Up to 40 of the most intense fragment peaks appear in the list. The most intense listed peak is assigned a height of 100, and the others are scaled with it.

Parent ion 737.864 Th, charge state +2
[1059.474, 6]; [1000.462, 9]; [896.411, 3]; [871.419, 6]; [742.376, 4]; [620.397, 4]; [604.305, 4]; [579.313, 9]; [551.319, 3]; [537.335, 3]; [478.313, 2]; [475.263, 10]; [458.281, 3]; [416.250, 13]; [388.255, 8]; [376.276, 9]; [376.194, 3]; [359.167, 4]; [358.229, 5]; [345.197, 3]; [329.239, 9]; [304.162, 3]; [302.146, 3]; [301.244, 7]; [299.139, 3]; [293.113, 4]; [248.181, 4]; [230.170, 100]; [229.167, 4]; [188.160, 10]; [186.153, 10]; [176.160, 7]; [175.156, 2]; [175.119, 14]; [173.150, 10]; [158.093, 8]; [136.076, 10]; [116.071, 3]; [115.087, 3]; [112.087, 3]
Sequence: (tmt)-WYYEEVGGSR
Confidence in the match: very high
Other possibilities: n/a
Modifications: a TMT 6/10/11-plex tag on the N-terminus; Molecular formula: C65[13C]4H96N15[15N]O20; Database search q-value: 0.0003; Precursor neutral mass: 1473.713 Da; Order not fixed by the main ion series: G7-S9
Assignments:
230.170 → cleaved tag
175.119 → y1
416.250 → b1
136.076 → imm. Y
475.263 → y5
579.313 → b2
1000.462 → b5
158.093 → y1-NH3
388.255 → a1
871.419 → b4
1059.474 → y9
604.305 → y6
742.376 → b3
359.167 → y4-NH3
551.319 → a2
896.411 → y8
112.087 → imm. R-NH3
302.146 → y3-NH3
376.194 → y4

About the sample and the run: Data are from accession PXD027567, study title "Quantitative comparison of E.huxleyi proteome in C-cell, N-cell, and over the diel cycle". Source organism: Emiliania huxleyi. Digestion protease: trypsin. Precursors were fragmented using HCD; instrument: Q Exactive HF.